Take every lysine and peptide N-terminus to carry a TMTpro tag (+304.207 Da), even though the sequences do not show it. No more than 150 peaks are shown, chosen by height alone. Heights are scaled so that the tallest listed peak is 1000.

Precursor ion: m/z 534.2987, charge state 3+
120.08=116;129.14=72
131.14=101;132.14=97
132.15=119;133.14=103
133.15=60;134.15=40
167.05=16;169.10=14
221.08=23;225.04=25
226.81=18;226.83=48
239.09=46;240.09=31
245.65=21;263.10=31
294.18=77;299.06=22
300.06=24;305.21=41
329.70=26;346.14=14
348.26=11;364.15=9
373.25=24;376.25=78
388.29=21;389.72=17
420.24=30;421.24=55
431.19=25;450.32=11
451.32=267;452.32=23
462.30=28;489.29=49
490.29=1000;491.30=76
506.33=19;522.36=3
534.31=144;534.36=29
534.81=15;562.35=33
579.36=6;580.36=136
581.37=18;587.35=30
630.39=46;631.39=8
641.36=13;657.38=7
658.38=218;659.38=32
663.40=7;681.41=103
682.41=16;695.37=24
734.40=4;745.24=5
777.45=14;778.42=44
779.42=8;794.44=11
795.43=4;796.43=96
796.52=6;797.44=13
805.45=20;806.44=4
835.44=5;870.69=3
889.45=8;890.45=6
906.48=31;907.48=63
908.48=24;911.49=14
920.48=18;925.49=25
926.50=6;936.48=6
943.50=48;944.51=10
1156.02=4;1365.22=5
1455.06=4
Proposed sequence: ANPAFDTEK (prob. 0.99)
Modifications: only the fixed ones; Calculated monoisotopic mass: 1599.8754 Da; Share of listed intensity explained: 76%; Bonds covered: 8 of 8; Precursor neutral mass: 1599.874 Da; Residues the ladder does not order: none
Interpreted peaks: 451.32 is y1+ | 580.36 is y2+ | 681.41 is y3+ | 796.43 is y4+ | 943.50 is y5+ | 376.25 is b1+ | 490.29 is b2+ | 587.35 is b3+ | 658.38 is b4+ | 805.45 is b5+ | 920.48 is b6+ | 562.35 is y2-H2O+ | 663.40 is y3-H2O+ | 778.42 is y4-H2O+ | 389.72 is y4-H2O++ | 925.49 is y5-H2O+ | 641.36 is b4-NH3+ | 348.26 is a1+ | 462.30 is a2+ | 630.39 is a4+ | 777.45 is a5+ | 169.10 is internal PA | 263.10 is internal FD | 346.14 is internal FDT-H2O | 364.15 is internal FDT | 431.19 is internal PAFD | 120.08 is immonium F | 305.21 is cleaved tag | 129.14 is tag reporter | 131.14 is tag reporter | 132.14 is tag reporter | 132.15 is tag reporter | 133.14 is tag reporter | 133.15 is tag reporter | 134.15 is tag reporter | 452.32 is y1+ isotope | 491.30 is b2+ isotope | 581.37 is y2+ isotope | 631.39 is a4+ isotope | 659.38 is b4+ isotope | 682.41 is y3+ isotope | 779.42 is y4-H2O+ isotope | 797.44 is y4+ isotope | 926.50 is y5-H2O+ isotope | 944.51 is y5+ isotope

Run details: The proteins were cleaved with trypsin. The instrument was Orbitrap Fusion Lumos.